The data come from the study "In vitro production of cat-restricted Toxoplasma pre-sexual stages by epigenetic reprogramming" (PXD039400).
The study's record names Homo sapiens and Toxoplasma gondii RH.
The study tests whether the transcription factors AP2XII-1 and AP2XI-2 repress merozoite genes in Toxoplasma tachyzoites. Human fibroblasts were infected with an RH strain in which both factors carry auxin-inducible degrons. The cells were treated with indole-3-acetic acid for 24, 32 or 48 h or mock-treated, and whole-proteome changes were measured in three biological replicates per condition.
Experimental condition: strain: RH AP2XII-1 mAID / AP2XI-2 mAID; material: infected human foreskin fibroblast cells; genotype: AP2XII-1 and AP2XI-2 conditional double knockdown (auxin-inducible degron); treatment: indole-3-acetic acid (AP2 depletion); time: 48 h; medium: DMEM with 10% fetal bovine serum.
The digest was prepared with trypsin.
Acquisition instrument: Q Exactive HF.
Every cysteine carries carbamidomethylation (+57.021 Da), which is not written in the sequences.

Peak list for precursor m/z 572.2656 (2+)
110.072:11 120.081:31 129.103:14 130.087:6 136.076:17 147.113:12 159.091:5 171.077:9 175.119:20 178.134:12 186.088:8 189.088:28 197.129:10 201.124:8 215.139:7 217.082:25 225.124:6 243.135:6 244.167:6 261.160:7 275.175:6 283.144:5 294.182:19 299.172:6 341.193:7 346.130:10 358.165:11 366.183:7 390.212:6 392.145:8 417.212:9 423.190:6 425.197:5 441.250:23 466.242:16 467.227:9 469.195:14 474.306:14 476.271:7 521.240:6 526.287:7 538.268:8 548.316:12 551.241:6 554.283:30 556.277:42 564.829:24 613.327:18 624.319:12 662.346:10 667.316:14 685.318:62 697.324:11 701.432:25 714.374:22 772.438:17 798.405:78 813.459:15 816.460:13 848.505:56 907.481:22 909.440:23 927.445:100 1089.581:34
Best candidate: SEELEDFFK
Reliability: almost certain, 99%
Precursor error: +3.0 ppm
Share of listed intensity explained: 46%
Bonds covered: 7 of 8
Species: Toxoplasma gondii
Neutral mass: 1142.517 Da
Order not shown by the fragments: S1-E2
Matched peaks:
110.072 11 none
120.081 31 immonium F
129.103 14 y1-H2O
130.087 6 y1-NH3
136.076 17 none
147.113 12 y1
159.091 5 none
171.077 9 none
175.119 20 none
178.134 12 none
186.088 8 none
189.088 28 a2
197.129 10 none
201.124 8 none
215.139 7 EL-CO internal
217.082 25 b2
225.124 6 EL-H2O internal
243.135 6 EL internal
244.167 6 none
261.160 7 none
275.175 6 none
283.144 5 none
294.182 19 y2
299.172 6 none
341.193 7 none
346.130 10 none
358.165 11 none
366.183 7 none
390.212 6 none
392.145 8 EDF internal
417.212 9 none
423.190 6 none
425.197 5 none
441.250 23 y3
466.242 16 none
467.227 9 none
469.195 14 none
474.306 14 none
476.271 7 none
521.240 6 none
526.287 7 none
538.268 8 y4-H2O
548.316 12 none
551.241 6 none
554.283 30 none
556.277 42 y4
564.829 24 none
613.327 18 none
624.319 12 none
662.346 10 none
667.316 14 y5-H2O
685.318 62 y5
697.324 11 none
701.432 25 none
714.374 22 none
772.438 17 none
798.405 78 y6
813.459 15 none
816.460 13 none
848.505 56 none
907.481 22 none
909.440 23 y7-H2O
927.445 100 y7
1089.581 34 none